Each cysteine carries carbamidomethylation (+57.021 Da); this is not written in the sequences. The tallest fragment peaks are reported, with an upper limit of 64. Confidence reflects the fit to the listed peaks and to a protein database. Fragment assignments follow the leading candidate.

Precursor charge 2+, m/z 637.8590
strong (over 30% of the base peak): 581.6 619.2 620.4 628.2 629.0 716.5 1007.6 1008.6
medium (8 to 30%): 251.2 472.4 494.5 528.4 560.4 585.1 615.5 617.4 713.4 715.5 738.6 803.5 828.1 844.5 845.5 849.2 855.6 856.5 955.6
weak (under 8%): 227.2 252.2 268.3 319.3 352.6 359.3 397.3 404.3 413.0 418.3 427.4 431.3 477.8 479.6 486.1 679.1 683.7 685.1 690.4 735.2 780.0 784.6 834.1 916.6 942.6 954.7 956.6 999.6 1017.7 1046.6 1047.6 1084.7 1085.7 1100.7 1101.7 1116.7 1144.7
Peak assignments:
y3: 359.3
y4: 472.4
y6: 715.5
y7: 844.5
y8: 1007.6
b2: 268.3
b3: 431.3
b4: 560.4
b6: 803.5
b7: 916.6
b8++: 494.5
b9: 1100.7
b2-NH3: 251.2
prec-H2O++: 629.0
y7 iso1: 845.5
y8 iso1: 1008.6
b9 iso1: 1101.7
Peptide call: [Delta:H(2)C(2)]-LKYENELALR (prob. 0.55)
Precursor neutral mass: 1273.703 Da

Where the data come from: Proteolysis: trypsin. The measurements were made on LTQ Orbitrap Velos. Fragment m/z values are accurate only to about 0.5.